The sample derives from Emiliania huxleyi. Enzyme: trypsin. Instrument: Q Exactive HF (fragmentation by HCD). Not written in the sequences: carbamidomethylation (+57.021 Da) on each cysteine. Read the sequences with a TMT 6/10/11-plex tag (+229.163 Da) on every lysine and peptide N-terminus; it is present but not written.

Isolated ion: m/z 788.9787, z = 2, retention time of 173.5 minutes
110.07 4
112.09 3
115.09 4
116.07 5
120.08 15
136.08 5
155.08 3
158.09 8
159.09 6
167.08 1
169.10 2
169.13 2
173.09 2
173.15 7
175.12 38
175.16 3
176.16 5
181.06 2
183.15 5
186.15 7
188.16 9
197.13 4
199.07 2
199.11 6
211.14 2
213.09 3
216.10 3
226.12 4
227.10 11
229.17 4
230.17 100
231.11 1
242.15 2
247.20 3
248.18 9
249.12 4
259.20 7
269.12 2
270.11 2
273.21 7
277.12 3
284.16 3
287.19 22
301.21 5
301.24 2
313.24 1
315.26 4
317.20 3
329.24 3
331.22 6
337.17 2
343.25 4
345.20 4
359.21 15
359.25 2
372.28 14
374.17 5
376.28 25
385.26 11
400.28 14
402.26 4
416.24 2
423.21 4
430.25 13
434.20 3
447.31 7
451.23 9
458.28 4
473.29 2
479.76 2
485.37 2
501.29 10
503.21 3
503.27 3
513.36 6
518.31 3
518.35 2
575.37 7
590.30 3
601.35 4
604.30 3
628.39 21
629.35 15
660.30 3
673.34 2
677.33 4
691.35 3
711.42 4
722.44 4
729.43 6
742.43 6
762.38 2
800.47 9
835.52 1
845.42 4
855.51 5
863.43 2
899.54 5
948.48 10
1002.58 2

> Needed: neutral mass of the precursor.
Neutral mass = 2 × (m/z − 1.00728) = 1575.943 Da.

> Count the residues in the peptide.
The peptide is 11 residues long.

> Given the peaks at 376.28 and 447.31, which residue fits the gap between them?
Gap of 71.03 observed, consistent with residue mass 71.04 for alanine (A).

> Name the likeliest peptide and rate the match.
EAAQLLFGAAK, 99%

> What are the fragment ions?
376.28: y1
447.31: y2
518.35: y3
575.37: y4
722.44: y5
835.52: y6
359.21: b1
430.25: b2
501.29: b3
629.35: b4
742.43: b5
855.51: b6
1002.58: b7
359.25: y1-NH3
331.22: a1
402.26: a2
473.29: a3
601.35: a4
120.08: F immonium
230.17: whole tag

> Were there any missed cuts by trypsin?
No, none.